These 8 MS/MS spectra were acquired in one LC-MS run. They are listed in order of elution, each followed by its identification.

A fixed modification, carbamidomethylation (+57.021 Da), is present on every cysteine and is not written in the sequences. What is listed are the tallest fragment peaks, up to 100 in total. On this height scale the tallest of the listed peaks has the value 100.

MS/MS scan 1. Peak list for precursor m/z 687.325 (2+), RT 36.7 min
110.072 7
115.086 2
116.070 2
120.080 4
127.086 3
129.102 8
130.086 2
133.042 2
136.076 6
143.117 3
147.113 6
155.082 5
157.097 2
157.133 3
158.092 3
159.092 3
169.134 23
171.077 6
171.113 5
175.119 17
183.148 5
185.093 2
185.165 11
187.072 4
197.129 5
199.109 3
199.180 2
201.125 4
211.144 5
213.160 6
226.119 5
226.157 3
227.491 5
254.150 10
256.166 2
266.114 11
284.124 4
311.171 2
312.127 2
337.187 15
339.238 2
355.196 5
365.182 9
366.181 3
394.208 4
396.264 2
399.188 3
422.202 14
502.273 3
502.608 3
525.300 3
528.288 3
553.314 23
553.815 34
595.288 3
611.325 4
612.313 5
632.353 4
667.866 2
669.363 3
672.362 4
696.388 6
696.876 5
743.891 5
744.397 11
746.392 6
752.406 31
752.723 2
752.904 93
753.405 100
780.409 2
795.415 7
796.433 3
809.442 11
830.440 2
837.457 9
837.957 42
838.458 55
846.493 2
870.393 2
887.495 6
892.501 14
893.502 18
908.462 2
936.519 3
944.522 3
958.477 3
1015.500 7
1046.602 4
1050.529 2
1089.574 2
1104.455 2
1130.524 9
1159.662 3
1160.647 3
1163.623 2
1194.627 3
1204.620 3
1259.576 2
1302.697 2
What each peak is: 175.119: y1 +R | 632.353: y5 | 795.415: y6 +Y | 958.477: y7 +Y | 1015.500: y8 +G | 1130.524: y9 +D | 158.092: y1-NH3 | 226.119: b2-H2O | 136.076: Y immonium | 159.092: W immonium
Shortlist:
- DKDGYYWITGR (confidence 0.90)
PTMs: none; Elemental formula: C63H88N16O19; Cleavages seen: 6 of 10

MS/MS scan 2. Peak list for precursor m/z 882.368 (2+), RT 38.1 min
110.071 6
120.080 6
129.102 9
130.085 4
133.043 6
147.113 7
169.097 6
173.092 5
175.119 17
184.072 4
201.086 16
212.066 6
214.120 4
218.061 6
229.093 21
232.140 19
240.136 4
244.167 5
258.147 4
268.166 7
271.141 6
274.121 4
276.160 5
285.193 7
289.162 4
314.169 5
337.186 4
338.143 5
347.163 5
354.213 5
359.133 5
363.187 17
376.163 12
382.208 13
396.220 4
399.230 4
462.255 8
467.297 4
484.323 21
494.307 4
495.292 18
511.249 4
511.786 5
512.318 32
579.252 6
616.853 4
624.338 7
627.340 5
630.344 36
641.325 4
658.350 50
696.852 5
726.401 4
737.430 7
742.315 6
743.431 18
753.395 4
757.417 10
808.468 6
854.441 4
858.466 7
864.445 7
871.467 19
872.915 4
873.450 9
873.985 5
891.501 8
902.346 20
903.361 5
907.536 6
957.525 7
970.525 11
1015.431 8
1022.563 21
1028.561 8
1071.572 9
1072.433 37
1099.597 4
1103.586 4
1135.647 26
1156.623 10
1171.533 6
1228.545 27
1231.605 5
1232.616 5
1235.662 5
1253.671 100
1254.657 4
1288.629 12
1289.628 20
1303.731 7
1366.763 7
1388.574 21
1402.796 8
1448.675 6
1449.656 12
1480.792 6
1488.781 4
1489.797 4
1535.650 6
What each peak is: 175.119: y1 +R | 579.252: y5 | 742.315: y6 +Y | 902.346: y7 +C | 1015.431: y8 +I | 1171.533: y10 +VG | 1228.545: y11 +G | 1388.574: y12 +C | 1535.650: y13 +F | 229.093: b2 +NN | 376.163: b3 +F | 212.066: b2-NH3 | 359.133: b3-NH3 | 120.080: F immonium | 133.043: C(cam) immonium
Shortlist:
- NNFCGVGICYGSMER (confidence 0.99)
PTMs: only the fixed ones; Elemental formula: C72H110N22O24S3; Cleavages seen: 9 of 14; Species: Bos taurus
Probable co-eluting peptide: KGVNLPGAAVDLPAVSEK, charge 2, m/z 883.00; its peaks: 147.113: y1 | 285.193: b3 | 363.187: y3 | 462.255: y4 | 512.318: b5 | 630.344: y6 | 737.430: b8 | 743.431: y7 | 808.468: b9 | 907.536: b10 | 957.525: y9 | 1022.563: b11 | 1028.561: y10 | 1099.597: y11 | 1135.647: b12 | 1156.623: y12 | 1253.671: y13 | 1303.731: b14 | 1366.763: y14 | 1402.796: b15 | 1480.792: y15

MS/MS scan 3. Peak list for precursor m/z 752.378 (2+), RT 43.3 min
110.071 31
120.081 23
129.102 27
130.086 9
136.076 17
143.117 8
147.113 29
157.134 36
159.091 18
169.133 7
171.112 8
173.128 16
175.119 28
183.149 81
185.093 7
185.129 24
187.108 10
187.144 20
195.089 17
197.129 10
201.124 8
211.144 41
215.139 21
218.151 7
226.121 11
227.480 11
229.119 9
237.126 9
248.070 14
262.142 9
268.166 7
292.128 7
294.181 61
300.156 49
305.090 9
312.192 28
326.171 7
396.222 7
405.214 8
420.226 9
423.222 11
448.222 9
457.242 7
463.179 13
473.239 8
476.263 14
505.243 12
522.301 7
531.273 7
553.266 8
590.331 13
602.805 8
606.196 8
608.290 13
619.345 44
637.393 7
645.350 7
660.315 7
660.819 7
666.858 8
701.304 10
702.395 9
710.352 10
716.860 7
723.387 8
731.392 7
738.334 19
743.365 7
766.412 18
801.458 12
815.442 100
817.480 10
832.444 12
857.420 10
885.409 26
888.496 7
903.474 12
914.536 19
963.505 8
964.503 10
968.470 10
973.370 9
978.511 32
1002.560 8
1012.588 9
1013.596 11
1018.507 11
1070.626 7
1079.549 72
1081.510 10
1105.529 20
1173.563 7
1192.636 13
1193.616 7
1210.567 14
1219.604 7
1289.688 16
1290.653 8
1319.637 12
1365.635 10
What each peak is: 147.113: y1 +K | 294.181: y2 +F | 423.222: y3 +E | 522.301: y4 +V | 619.345: y5 +P | 766.412: y6 +F | 903.474: y7 +H | 1018.507: y8 +D | 1105.529: y9 +S | 553.266: y9++ | 602.805: y10++ +V | 1319.637: y11 +D | 660.315: y11++ | 716.860: y12++ +L | 185.129: b2 +AL | 300.156: b3 +D | 738.334: b7 | 885.409: b8 +F | 1210.567: b11 +PVE | 129.102: y1-H2O | 130.086: y1-NH3 | 405.214: y3-H2O | 157.134: a2 | 857.420: a8 | 743.365: parent-H2O++ | 326.171: int. PVE | 473.239: int. FPVE | 110.071: H immonium | 120.081: F immonium | 660.819: y11++ iso1
Shortlist:
- ALDVSDHFPVEFK (confidence 0.99)
PTMs: none; Elemental formula: C70H102N16O21; Cleavages seen: 12 of 12; Species: Bos taurus

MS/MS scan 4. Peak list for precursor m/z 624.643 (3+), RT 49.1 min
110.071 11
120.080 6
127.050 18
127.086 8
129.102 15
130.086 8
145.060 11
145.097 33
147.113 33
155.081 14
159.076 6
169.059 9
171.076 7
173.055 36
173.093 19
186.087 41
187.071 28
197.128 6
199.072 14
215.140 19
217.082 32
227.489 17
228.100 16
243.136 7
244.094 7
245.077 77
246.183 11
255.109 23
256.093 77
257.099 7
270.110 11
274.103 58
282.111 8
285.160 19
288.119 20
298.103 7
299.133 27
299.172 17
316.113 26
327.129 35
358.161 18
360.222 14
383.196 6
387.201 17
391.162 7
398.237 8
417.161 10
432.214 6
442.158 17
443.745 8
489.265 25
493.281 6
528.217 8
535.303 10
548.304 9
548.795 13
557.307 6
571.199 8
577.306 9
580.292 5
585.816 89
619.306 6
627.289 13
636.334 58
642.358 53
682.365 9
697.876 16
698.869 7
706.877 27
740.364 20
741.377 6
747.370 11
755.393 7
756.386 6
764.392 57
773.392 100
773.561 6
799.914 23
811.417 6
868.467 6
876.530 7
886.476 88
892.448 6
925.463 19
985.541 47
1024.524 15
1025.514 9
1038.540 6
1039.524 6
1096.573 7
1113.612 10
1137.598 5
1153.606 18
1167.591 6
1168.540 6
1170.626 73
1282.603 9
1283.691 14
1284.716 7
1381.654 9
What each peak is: 147.113: y1 +K | 246.183: y2 +V | 360.222: y3 +N | 489.265: y4 +E | 636.334: y5 +F | 773.392: y6 +H | 387.201: y6++ | 886.476: y7 +L | 443.745: y7++ | 985.541: y8 +V | 493.281: y8++ | 1113.612: y9 +Q | 557.307: y9++ | 1170.626: y10 +G | 585.816: y10++ | 1283.691: y11 +I | 642.358: y11++ | 706.877: y12++ +E | 764.392: y13++ +D | 799.914: y14++ +A | 173.055: b2 +GD | 274.103: b3 +T | 129.102: y1-H2O | 130.086: y1-NH3 | 619.306: y5-NH3 | 755.393: y6-H2O | 868.467: y7-H2O | 1096.573: y9-NH3 | 548.304: y9-H2O++ | 548.795: y9-NH3++ | 1153.606: y10-NH3 | 577.306: y10-NH3++ | 697.876: y12-H2O++ | 256.093: b3-H2O | 327.129: b4-H2O | 442.158: b5-H2O | 571.199: b6-H2O | 145.060: a2 | 145.097: int. TA-CO | 155.081: int. TA-H2O | 159.076: int. AD-CO | 173.093: int. TA | 186.087: int. GQ | 187.071: int. AD | 199.072: int. DT-H2O | 215.140: int. EI-CO | 217.082: int. DT | 243.136: int. EI | 244.094: int. EN | 245.077: int. DE | 270.110: int. DTA-H2O | 288.119: int. DTA | 298.103: int. ADE-H2O | 299.172: int. IGQ | 316.113: int. ADE | 358.161: int. DEI | 391.162: int. FEN | 398.237: int. IGQV | 417.161: int. TADE | 528.217: int. HFEN | 110.071: H immonium | 120.080: F immonium
Shortlist:
- GDTADEIGQVLHFENVK (confidence 0.99)
PTMs: none; Elemental formula: C81H126N22O29; Cleavages seen: 15 of 16; Species: Bos taurus

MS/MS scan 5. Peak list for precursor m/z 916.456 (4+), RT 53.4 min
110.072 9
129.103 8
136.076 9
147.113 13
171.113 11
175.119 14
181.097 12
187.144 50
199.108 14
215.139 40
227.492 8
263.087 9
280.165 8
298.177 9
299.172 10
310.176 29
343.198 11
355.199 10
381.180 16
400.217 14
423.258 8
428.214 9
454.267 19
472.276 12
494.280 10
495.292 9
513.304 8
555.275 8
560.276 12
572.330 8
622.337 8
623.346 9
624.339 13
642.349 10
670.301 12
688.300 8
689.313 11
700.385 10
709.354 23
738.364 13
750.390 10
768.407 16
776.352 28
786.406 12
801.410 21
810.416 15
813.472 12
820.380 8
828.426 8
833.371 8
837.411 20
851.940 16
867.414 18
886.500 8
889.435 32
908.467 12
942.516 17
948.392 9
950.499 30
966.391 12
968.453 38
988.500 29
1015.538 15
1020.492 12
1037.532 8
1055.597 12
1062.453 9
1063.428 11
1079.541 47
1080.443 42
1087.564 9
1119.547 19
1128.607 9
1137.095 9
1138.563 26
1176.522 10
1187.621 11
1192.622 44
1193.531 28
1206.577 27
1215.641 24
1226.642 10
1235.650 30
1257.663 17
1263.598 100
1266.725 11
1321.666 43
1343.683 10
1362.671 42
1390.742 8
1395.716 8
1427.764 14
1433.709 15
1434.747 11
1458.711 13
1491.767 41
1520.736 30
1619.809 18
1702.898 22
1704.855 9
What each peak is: 147.113: y1 +K | 310.176: y2 +Y | 423.258: y3 +I | 623.346: y5 +EA | 738.364: y6 +D | 867.414: y7 +E | 968.453: y8 +T | 1138.563: y10 +GL | 1395.716: y13 +GTV | 1702.898: y16 +PPI | 851.940: y16++ | 1037.532: y19++ +FSH | 1235.650: y23++ | 966.391: b8 | 1080.443: b9 +N | 1193.531: b10 +I | 1520.736: b28++ | 129.103: y1-H2O | 1321.666: y12-NH3 | 1491.767: y14-NH3 | 1226.642: y23-H2O++ | 555.275: b5-H2O | 670.301: b6-H2O | 833.371: b7-H2O | 948.392: b8-H2O | 1062.453: b9-H2O | 1063.428: b9-NH3 | 1176.522: b10-NH3 | 1020.492: b18-H2O++ | 280.165: int. PTV-H2O | 298.177: int. PTV | 110.072: H immonium | 136.076: Y immonium
Shortlist:
- EDSKLDYDNIPTVVFSHPPIGTVGLTEDEAIYK (confidence 0.90)
PTMs: none; Elemental formula: C165H252N38O56; Cleavages seen: 14 of 32; Species: Bos taurus

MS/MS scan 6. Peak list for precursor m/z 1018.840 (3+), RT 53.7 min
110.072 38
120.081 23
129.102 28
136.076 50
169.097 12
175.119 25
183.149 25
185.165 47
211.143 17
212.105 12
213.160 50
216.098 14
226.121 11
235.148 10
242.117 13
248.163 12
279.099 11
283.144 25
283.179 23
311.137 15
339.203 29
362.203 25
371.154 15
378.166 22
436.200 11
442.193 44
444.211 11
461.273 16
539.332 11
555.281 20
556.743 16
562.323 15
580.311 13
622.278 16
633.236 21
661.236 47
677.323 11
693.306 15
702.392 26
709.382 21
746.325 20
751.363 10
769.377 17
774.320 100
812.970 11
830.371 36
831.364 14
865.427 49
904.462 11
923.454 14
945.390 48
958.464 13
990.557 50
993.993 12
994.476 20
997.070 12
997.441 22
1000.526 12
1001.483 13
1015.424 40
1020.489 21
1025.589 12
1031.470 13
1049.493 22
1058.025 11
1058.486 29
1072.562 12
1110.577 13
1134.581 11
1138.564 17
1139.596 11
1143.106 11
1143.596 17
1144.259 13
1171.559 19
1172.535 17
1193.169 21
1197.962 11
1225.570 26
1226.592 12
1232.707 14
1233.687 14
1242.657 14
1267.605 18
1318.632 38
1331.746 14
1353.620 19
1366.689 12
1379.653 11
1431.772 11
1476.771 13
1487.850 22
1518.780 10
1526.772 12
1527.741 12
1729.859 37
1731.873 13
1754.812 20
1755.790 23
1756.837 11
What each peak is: 175.119: y1 +R | 436.200: y3 +TC | 622.278: y4 +W | 693.306: y5 +A | 830.371: y6 +H | 945.390: y7 +D | 1058.486: y8 +I | 1171.559: y9 +L | 1318.632: y10 +F | 1518.780: y12 +SI | 1729.859: y14 +PN | 865.427: y14++ | 958.464: y16++ +AD | 993.993: y17++ +A | 1058.025: y18++ +Q | 213.160: b2 +VI | 1139.596: b11 | 751.363: y12-NH3++ | 1049.493: y18-NH3++ | 185.165: a2 | 444.211: int. VTNE | 461.273: int. SIFL | 110.072: H immonium | 120.081: F immonium
Shortlist:
- VIVTNENGLQAADPNSIFLIDHAWTCR (confidence 0.99)
PTMs: only the fixed ones; Elemental formula: C134H208N38O42S; Cleavages seen: 15 of 26; Species: Bos taurus

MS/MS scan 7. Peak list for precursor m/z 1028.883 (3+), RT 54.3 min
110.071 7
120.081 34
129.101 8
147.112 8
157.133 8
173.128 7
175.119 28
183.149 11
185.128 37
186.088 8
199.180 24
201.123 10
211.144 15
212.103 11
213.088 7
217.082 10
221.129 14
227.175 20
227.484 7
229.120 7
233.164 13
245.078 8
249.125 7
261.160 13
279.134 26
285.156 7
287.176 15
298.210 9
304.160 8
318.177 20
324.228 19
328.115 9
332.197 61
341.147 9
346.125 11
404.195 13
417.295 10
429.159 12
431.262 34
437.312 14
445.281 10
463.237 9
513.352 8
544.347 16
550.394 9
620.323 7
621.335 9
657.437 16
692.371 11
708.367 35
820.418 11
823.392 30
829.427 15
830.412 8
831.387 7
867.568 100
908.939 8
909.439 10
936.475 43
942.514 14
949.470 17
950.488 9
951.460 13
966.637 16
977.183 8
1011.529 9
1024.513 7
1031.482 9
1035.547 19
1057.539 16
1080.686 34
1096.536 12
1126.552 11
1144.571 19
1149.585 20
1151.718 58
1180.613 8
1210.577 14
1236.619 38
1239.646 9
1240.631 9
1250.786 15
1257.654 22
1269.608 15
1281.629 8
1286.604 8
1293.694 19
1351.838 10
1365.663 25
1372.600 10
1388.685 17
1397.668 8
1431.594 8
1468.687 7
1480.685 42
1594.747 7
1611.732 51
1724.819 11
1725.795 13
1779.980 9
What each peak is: 147.112: y1 +K | 261.160: y2 +N | 318.177: y3 +G | 431.262: y4 +L | 544.347: y5 +I | 657.437: y6 +L | 867.568: y8 +PI | 966.637: y9 +V | 1080.686: y10 +N | 1151.718: y11 +A | 1250.786: y12 +V | 1351.838: y13 +T | 227.175: b2 +LL | 829.427: b7 | 942.514: b8 +L | 1057.539: b9 +D | 1144.571: b10 +S | 1257.654: b11 +L | 1388.685: b12 +M | 129.101: y1-H2O | 1126.552: b10-H2O | 1239.646: b11-H2O | 1240.631: b11-NH3 | 620.323: b11-H2O++ | 908.939: b16-H2O++ | 909.439: b16-NH3++ | 199.180: a2 | 285.156: int. VAN | 324.228: int. PIL | 328.115: int. TDE-H2O | 346.125: int. TDE | 437.312: int. PILI | 550.394: int. PILIL
Shortlist:
- LLESKEELDSLMTDETVANVPILILGNK (confidence 0.99)
PTMs: none; Elemental formula: C135H230N32O47S; Cleavages seen: 19 of 27; Species: Bos taurus

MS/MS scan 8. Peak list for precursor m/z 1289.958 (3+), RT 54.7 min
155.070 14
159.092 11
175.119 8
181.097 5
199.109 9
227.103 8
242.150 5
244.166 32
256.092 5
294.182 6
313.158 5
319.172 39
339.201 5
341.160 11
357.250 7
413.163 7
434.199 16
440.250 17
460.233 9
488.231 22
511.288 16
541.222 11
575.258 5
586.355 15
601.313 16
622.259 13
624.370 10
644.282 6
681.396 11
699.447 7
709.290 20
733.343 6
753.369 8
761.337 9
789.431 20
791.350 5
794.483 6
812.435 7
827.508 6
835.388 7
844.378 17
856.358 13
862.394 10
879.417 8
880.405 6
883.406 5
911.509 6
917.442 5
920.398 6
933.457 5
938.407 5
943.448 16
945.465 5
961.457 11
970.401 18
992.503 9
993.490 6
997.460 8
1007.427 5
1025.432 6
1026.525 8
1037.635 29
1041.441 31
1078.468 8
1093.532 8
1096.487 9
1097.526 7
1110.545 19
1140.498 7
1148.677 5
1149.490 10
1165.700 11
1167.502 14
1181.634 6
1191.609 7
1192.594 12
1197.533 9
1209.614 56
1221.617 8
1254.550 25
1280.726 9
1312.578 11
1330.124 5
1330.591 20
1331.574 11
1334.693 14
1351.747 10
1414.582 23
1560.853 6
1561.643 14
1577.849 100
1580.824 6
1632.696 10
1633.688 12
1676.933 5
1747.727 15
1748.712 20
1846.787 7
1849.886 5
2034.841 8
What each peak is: 244.166: y2 +PK | 357.250: y3 +L | 586.355: y5 +TQ | 699.447: y6 +I | 827.508: y7 +Q | 1037.635: y9 +PL | 1165.700: y10 +Q | 1280.726: y11 +D | 1351.747: y12 +A | 1577.849: y14 +PE | 789.431: y14++ | 1676.933: y15 +V | 488.231: b5 | 575.258: b6 +S | 938.407: b9 +SFE | 1025.432: b10 +S | 1096.487: b11 +A | 1167.502: b12 +A | 1330.591: b13 +Y | 1148.677: y10-NH3 | 1560.853: y14-NH3 | 256.092: b3-H2O | 644.282: b7-H2O | 791.350: b8-H2O | 920.398: b9-H2O | 1007.427: b10-H2O | 1078.468: b11-H2O | 1149.490: b12-H2O | 1312.578: b13-H2O | 339.201: int. QPL | 341.160: int. PGW | 440.250: int. TQLP | 541.222: int. PEADQ | 601.313: int. PGWFL | 681.396: int. PLQITQ | 159.092: W immonium
Shortlist:
- DTGLTSSFESAAYPGWFLCTVPEADQPLQITQLPK (confidence 0.99)
PTMs: only the fixed ones; Elemental formula: C175H263N41O56S; Cleavages seen: 18 of 34

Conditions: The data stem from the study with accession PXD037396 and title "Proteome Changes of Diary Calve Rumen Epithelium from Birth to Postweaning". Taxon: Bos taurus. Conditions of this sample: strain: Holstein; material: rumen epithelium. The digesting enzyme was trypsin. Fragmentation: HCD; instrument: Q Exactive HF.